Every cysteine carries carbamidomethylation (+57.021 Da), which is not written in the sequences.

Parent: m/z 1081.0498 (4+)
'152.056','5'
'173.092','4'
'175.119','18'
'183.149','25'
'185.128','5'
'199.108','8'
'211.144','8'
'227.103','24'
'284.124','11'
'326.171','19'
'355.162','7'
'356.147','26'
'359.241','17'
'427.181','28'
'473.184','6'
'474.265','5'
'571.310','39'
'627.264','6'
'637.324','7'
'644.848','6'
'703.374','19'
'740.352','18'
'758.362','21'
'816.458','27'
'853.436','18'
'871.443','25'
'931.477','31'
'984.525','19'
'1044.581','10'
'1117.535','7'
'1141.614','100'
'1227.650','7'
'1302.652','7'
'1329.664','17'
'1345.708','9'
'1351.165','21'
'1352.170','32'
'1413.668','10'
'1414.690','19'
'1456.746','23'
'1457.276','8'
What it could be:
1. LLDDELTALPEEAPLPGEAAFKLYDTYGFPLDLTQDALR (fairly confident)
Monoisotopic mass: 4320.1730 Da; Explained intensity: 75%; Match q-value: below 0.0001; Observed mass: 4320.170 Da; Order taken from the database: L1-A8, P10-L15, G17-Y27, T34-Q35, A37-L38
Peak annotations: 1141.614 -> y10; 571.310 -> y10(2+); 931.477 -> y8; 427.181 -> internal PEEA; 816.458 -> y7; 356.147 -> internal PEE; 183.149 -> internal LP-CO; 871.443 -> b8; 227.103 -> internal PE; 1351.165 -> y24(2+); 326.171 -> internal PLD; 984.525 -> b9; 703.374 -> y6; 853.436 -> b8-H2O; 175.119 -> y1; 359.241 -> y3; 284.124 -> internal PGE; 1044.581 -> y9; 1345.708 -> y12; 199.108 -> internal PE-CO; 211.144 -> internal LP; 1302.652 -> y23(2+); 355.162 -> internal PGEA; 473.184 -> internal LDDE; 644.848 -> y11(2+); 474.265 -> y4; 185.128 -> internal AL; 173.092 -> internal TA

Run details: The study covers Alteromonas macleodii and Ruegeria pomeroyi DSS-3. Sample details: strain: DSS-3; material: cells; medium: glucose + acetate. The sample was digested using trypsin. Instrument for these spectra: Orbitrap Fusion.